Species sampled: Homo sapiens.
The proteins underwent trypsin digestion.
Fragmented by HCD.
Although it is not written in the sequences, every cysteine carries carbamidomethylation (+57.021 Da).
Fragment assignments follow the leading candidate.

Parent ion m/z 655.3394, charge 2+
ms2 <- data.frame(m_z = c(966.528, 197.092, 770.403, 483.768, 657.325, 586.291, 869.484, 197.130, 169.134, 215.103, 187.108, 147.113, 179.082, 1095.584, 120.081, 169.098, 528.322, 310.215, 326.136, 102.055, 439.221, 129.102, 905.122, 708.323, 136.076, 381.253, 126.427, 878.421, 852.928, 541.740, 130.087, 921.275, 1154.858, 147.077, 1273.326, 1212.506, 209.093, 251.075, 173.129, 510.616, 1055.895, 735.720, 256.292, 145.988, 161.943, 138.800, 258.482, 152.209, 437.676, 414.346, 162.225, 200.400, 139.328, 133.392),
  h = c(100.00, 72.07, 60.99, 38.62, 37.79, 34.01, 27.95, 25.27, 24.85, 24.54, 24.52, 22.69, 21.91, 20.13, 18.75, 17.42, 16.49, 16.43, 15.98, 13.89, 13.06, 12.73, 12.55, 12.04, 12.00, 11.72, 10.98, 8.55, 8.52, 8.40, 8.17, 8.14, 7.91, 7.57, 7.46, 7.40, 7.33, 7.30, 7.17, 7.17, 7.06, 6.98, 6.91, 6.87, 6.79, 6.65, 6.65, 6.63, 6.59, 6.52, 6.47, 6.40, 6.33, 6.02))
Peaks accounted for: y1+ = 147.113; y3+ = 439.221; y4+ = 586.291; y5+ = 657.325; y6+ = 770.403; y7+ = 869.484; y8+ = 966.528; y8++ = 483.768; y9+ = 1095.584; b2+ = 215.103; y1-H2O+ = 129.102; y1-NH3+ = 130.087; b2-H2O+ = 197.092; b3-H2O+ = 326.136; a2+ = 187.108; internal-PV-CO = 169.134; internal-PV = 197.130; internal-PVI = 310.215; internal-PVIA = 381.253; internal-PVIAF = 528.322; imm E = 102.055; imm F = 120.081; imm Y = 136.076
Best hit: (ac)-ATEPVIAFYEK, probability 99%
Modified residues: acetylation on the N-terminus; Calculated monoisotopic mass: 1308.6602 Da; From protein: Adenylate kinase isoenzyme 1 (AK1, P00568); Protein positions: 156-166; Organism: Homo sapiens; Order not shown by the fragments: A1-T2, Y9-E10